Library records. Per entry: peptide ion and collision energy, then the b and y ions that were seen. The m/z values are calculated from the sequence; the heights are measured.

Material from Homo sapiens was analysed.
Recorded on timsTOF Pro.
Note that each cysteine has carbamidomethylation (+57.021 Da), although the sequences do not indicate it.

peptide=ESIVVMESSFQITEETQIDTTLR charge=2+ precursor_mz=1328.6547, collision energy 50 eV
288.203 : 14 (y2+)
389.251 : 40 (y3+)
429.234 : 15 (b4+)
490.298 : 15 (y4+)
528.303 : 33 (b5+)
605.325 : 78 (y5+)
659.343 : 47 (b6+)
788.386 : 79 (b7+)
846.468 : 55 (y7+)
875.418 : 81 (b8+)
947.516 : 100 (y8+)
1076.558 : 30 (y9+)
1237.577 : 36 (b11+)
1306.649 : 49 (y11+)
1350.661 : 38 (b12+)
1419.733 : 15 (y12+)

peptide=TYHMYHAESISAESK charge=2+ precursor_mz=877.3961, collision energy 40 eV
234.145 : 72 (y2+)
363.187 : 39 (y3+)
402.177 : 100 (b3+)
434.225 : 66 (y4+)
521.257 : 46 (y5+)
533.218 : 77 (b4+)
696.281 : 54 (b5+)
833.340 : 21 (b6+)
904.377 : 34 (b7+)
921.452 : 18 (y9+)

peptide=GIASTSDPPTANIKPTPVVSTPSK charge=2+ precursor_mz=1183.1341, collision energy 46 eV
242.150 : 30 (b3+)
331.198 : 97 (y3+)
432.245 : 37 (y4+)
517.262 : 100 (b6+)
519.277 : 14 (y5+)
632.289 : 14 (b7+)
814.467 : 33 (y8+)
927.442 : 30 (b10+)
1012.567 : 46 (y10+)
1140.662 : 54 (y11+)
1353.701 : 41 (b14+)
1539.874 : 14 (y15+)

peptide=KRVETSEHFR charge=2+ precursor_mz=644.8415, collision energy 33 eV
285.203 : 46 (b2+)
322.187 : 46 (y2+)
384.272 : 8 (b3+)
459.246 : 33 (y3+)
513.314 : 100 (b4+)
588.289 : 43 (y4+)
675.321 : 30 (y5+)
701.394 : 28 (b6+)
776.369 : 30 (y6+)
830.437 : 55 (b7+)
967.496 : 33 (b8+)
1004.480 : 18 (y8+)
1114.564 : 33 (b9+)

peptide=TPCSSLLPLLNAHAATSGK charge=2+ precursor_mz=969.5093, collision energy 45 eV
291.166 : 17 (y3+)
392.214 : 36 (y4+)
446.170 : 19 (b4+)
463.251 : 20 (y5+)
533.202 : 30 (b5+)
534.288 : 39 (y6+)
646.286 : 12 (b6+)
671.347 : 25 (y7+)
742.384 : 13 (y8+)
759.371 : 27 (b7+)
856.423 : 24 (b8+)
856.427 : 13 (y9+)
969.507 : 34 (b9+)
969.511 : 100 (y10+)
1179.648 : 70 (y12+)
1292.732 : 7 (y13+)
1405.816 : 16 (y14+)
1475.767 : 19 (b14+)
1492.848 : 7 (y15+)

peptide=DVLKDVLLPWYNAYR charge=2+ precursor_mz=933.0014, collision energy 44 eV
328.187 : 46 (b3+)
456.282 : 35 (b4+)
571.309 : 54 (b5+)
670.377 : 29 (b6+)
783.461 : 51 (b7+)
896.545 : 22 (b8+)
969.458 : 100 (y7+)
993.598 : 31 (b9+)
1082.542 : 44 (y8+)
1195.626 : 28 (y9+)
1409.721 : 10 (y11+)

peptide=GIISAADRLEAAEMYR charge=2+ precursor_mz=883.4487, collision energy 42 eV
284.197 : 100 (b3+)
338.182 : 11 (y2+)
371.229 : 10 (b4+)
469.223 : 70 (y3+)
598.265 : 51 (y4+)
669.302 : 45 (y5+)
740.340 : 75 (y6+)
784.431 : 59 (b8+)
869.382 : 25 (y7+)
982.466 : 28 (y8+)
1026.558 : 21 (b10+)
1097.595 : 33 (b11+)
1138.567 : 27 (y9+)
1428.715 : 29 (b14+)

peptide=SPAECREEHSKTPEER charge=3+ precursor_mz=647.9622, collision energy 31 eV
304.162 : 33 (y2+)
492.249 : 18 (y8++)
530.257 : 100 (y4+)
592.243 : 36 (b10++)
631.305 : 26 (y5+)
656.291 : 25 (b11++)
699.342 : 52 (y11++)
706.815 : 21 (b12++)
846.432 : 54 (y7+)
879.397 : 35 (y14++)
927.924 : 35 (y15++)
959.389 : 58 (b8+)

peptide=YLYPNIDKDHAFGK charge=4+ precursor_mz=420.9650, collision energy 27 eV
277.155 : 62 (b2+)
351.203 : 66 (y3+)
401.714 : 100 (y7++)
422.240 : 73 (y4+)
440.218 : 21 (b3+)
459.227 : 79 (y8++)
515.769 : 11 (y9++)
537.271 : 12 (b4+)
559.299 : 11 (y5+)
572.791 : 30 (y10++)
621.317 : 50 (y11++)
674.326 : 55 (y6+)
802.421 : 23 (y7+)
917.448 : 23 (y8+)
1030.532 : 20 (y9+)